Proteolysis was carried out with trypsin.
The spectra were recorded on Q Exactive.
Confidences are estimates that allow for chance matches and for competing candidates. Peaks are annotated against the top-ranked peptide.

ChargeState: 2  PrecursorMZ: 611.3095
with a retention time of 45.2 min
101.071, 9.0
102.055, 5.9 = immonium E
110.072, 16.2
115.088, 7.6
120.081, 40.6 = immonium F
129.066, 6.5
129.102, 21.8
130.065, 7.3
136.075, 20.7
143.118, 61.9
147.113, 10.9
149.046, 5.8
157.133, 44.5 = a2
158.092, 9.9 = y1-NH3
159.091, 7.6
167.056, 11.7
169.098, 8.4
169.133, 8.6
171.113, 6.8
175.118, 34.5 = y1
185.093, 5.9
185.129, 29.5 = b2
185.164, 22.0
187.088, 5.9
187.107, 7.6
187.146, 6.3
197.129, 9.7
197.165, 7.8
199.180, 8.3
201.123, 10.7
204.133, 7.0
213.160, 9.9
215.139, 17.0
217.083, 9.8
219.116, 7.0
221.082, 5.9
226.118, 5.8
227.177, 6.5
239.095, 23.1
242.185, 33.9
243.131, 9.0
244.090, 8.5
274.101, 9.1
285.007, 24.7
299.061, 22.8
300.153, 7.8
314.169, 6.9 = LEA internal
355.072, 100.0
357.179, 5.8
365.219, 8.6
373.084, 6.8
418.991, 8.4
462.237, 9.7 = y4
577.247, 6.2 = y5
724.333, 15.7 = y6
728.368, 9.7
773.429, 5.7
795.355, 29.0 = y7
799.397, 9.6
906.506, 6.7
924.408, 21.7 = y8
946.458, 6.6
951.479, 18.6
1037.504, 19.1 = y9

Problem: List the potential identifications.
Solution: ALLEAFDESAR (confidence 0.99)

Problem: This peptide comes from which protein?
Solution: site-specific DNA-methyltransferase (adenine-specific) (hsdM, A0A654ZZN3), residues 517 to 527.

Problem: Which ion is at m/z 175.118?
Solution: The identity of the m/z 175.118 peak is y1: the last residue (R), charge 1+.

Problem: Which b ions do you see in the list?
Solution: b2.

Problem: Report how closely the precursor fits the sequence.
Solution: Calculated m/z 611.3091 implies an error of +0.6 ppm.